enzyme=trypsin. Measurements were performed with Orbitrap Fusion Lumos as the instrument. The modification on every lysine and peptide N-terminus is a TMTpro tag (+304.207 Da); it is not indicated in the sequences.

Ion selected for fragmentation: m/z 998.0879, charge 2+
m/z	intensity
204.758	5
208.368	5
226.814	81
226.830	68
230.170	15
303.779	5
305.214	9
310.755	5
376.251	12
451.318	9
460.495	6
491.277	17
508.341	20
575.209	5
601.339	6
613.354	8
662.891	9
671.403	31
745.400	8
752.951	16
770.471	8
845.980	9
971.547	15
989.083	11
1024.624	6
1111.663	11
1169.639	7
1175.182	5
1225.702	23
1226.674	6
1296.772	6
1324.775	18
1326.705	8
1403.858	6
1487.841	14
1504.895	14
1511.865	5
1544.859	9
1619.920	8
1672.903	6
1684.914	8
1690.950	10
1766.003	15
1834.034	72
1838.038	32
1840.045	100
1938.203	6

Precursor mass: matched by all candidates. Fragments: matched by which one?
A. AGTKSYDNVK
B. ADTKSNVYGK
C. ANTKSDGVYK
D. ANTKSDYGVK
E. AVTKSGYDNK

B, that is, ADTKSNVYGK.

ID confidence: secure
Annotation: cleaved tag = 305.214, b1 = 376.251, y1 = 451.318, b2 = 491.277, y2 = 508.341, b6^2 = 613.354, b7^2 = 662.891, y3 = 671.403, y8^2 = 752.951, y4 = 770.471, y6 = 971.547, p-18^2 = 989.083, b4 = 1024.624, b5 = 1111.663, b6 = 1225.702, a7 = 1296.772, b7 = 1324.775, y7 = 1403.858, b8 = 1487.841, y8 = 1504.895, b9 = 1544.859, y9 = 1619.920